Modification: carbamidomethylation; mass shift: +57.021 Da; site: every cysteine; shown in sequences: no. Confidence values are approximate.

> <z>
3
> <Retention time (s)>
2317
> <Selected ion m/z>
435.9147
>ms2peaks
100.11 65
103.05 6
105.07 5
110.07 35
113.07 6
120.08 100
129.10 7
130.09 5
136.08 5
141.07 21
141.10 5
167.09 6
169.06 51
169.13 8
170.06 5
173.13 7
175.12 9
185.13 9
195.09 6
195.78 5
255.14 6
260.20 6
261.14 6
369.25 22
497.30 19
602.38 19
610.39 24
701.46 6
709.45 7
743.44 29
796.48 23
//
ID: FPAGHSVIQLAR(+10)
Assignment confidence: 99%
Close rivals: nothing close
Matched intensity: 47% | Cleavages seen: 6 of 11 | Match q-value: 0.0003 | Source protein: Chromobox protein homolog 8 (CBX8, Q9HC52) | Protein's organism: Homo sapiens | Observed mass: 1304.722 Da | Order not fixed by the main ion series: F1-H5, L10-A11
Fragment ions:
110.07 → Imm-H
120.08 → Imm-F
167.09 → internal GH-CO
185.13 → y1+
195.09 → internal GH
369.25 → y3+
497.30 → y4+
610.39 → y5+
709.45 → y6+
796.48 → y7+

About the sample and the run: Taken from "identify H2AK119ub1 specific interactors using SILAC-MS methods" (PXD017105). Biological source: Homo sapiens. The sample: strain: HEK293T; material: nuclear extract pull-down; extract: mononucleosome pull-down, in-gel digest; bait: H2AK119ub1 mononucleosome and unmodified H2A mononucleosome mixed. Enzymatic digestion was performed using trypsin. Fragmentation was carried out by HCD, with Q Exactive as the instrument.